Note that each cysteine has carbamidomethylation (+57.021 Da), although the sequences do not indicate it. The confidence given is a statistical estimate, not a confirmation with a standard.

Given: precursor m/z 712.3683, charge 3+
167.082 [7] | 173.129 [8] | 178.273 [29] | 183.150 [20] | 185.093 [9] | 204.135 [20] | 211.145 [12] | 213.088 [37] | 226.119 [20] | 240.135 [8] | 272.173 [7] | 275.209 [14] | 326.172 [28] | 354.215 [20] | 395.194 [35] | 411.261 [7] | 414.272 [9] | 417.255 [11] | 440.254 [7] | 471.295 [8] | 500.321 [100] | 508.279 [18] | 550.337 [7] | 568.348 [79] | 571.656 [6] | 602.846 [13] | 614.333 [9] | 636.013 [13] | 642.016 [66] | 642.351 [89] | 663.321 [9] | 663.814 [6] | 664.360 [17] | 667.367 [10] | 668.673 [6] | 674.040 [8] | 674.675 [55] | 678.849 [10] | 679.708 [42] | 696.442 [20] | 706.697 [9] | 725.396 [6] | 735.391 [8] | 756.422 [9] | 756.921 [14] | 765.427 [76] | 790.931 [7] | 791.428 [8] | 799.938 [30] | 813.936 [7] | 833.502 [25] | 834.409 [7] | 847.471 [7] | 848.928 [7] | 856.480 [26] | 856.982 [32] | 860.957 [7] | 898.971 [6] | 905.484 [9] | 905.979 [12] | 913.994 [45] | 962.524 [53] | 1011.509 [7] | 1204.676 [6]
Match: LPDLS(ph)PVENKEHKPGPIGK (0.99)
Mods: phosphorylation on S5
Calculated monoisotopic mass: 2134.0824 Da
Intensity explained: 52%
Matched peaks: 183.150 -> a2, 185.093 -> internal PD-CO, 204.135 -> y2, 211.145 -> b2, 213.088 -> internal PD, 326.172 -> b3, 414.272 -> y4, 417.255 -> y8²⁺, 471.295 -> y5, 508.279 -> b5-H3PO4, 568.348 -> y6, 602.846 -> y11²⁺, 667.367 -> y12²⁺, 674.675 -> y18³⁺, 679.708 -> precursor-H3PO4³⁺, 696.442 -> y7, 706.697 -> precursor-NH3³⁺, 735.391 -> b13-H3PO4²⁺, 756.422 -> y14-H2O²⁺, 756.921 -> y14-NH3²⁺, 765.427 -> y14²⁺, 799.938 -> y15-H3PO4²⁺, 833.502 -> y8, 848.928 -> y15²⁺, 856.480 -> y16-H3PO4²⁺, 856.982 -> y16-H3PO4²⁺+i, 860.957 -> b16-H3PO4²⁺, 913.994 -> y17-H3PO4²⁺, 1011.509 -> y18²⁺, 1204.676 -> y11

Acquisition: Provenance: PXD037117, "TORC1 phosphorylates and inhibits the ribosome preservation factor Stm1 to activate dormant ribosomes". Species in the dataset: Saccharomyces cerevisiae and Homo sapiens. Sample conditions: extract: phosphopeptides (Fe(III)-IMAC enrichment). Acquisition was done on Orbitrap Fusion Lumos.